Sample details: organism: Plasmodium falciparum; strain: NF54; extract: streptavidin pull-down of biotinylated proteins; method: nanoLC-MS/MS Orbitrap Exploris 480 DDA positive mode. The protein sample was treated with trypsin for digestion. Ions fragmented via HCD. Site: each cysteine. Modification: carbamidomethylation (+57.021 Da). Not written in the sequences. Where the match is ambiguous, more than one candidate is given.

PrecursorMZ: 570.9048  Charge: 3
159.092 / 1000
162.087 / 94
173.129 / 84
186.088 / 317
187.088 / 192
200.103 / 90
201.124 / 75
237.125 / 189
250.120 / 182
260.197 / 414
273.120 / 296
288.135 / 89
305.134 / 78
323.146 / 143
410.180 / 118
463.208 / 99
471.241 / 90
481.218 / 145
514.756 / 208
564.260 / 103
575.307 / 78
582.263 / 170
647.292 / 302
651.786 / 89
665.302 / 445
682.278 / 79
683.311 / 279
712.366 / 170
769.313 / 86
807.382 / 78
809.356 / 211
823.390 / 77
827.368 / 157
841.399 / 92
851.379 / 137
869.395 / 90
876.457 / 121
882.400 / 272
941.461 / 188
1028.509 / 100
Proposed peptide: NYMDDDEEKNFYK, toss-up, 60%
Observed mass: 1709.693 Da
Annotation:
* 651.786 = y10²⁺
* 250.120 = a2